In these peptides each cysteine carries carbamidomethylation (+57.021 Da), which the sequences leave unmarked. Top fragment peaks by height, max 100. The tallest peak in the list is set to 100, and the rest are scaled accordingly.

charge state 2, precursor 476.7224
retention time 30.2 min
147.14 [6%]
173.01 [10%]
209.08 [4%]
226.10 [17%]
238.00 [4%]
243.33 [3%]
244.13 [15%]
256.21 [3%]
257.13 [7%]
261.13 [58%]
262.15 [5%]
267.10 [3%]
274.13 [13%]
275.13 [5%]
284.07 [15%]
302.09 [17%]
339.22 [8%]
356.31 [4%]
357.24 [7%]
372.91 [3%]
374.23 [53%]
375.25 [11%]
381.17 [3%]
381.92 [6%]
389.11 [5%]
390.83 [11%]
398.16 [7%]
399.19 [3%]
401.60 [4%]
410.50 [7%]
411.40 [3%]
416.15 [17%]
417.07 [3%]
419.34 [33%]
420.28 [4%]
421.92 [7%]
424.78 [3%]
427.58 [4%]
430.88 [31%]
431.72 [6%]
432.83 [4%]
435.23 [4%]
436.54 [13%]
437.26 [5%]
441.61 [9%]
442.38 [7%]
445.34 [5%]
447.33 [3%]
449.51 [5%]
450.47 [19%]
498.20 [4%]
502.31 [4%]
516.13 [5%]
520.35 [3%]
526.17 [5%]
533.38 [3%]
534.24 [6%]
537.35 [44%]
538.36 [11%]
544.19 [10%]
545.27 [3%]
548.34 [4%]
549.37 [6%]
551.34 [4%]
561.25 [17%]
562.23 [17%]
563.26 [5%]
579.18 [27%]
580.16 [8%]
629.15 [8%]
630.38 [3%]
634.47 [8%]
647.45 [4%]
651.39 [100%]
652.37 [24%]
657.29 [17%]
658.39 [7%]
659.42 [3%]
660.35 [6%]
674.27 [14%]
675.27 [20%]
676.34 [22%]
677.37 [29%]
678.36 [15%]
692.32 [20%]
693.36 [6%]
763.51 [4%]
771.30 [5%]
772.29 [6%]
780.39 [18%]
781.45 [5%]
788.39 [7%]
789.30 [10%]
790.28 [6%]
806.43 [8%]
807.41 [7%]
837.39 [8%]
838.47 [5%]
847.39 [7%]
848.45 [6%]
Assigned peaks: 147.14 y1 | 261.13 y2 | 374.23 y3 | 537.35 y4 | 651.39 y5 | 780.39 y6 | 390.83 y6++ | 837.39 y7 | 419.34 y7++ | 173.01 b2 | 302.09 b3 | 416.15 b4 | 579.18 b5 | 692.32 b6 | 244.13 y2-NH3 | 357.24 y3-NH3 | 284.07 b3-H2O | 398.16 b4-H2O | 561.25 b5-H2O | 562.23 b5-NH3 | 674.27 b6-H2O | 675.27 b6-NH3 | 788.39 b7-H2O | 789.30 b7-NH3 | 274.13 a3 | 375.25 y3 13C | 417.07 b4 13C | 538.36 y4 13C | 563.26 b5-NH3 13C | 580.16 b5 13C | 652.37 y5 13C | 693.36 b6 13C | 781.45 y6 13C | 790.28 b7-NH3 13C | 838.47 y7 13C
ID: DGENYINK (confident, 99%)
Molecular formula: C40H61N11O16; Calculated mass: 951.4298 Da; Precursor error: +0.5 ppm; Matched intensity: 59%; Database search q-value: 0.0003; Protein's organism: Mesomycoplasma hyopneumoniae

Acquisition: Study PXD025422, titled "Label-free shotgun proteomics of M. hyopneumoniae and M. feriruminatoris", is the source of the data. Organisms in this study: Mesomycoplasma hyopneumoniae 232 and Mycoplasma feriruminatoris. Whole-proteome label-free shotgun comparison of a slow-growing mycoplasma (M. hyopneumoniae) and a fast-growing one (M. feriruminatoris) to study proteome features linked to growth rate. Cells of each species were grown in their own medium, lysed with urea or SDS buffer, with two biological replicates per condition and species. Recorded for this sample: strain: 232; material: cells; medium: Hayflick medium without glucose with 0.5% sodium pyruvate; time: 48 h growth. Protein cleavage by trypsin. These are CID spectra acquired on LTQ Orbitrap Velos. Fragment masses are of low resolution, good to about 0.5 m/z.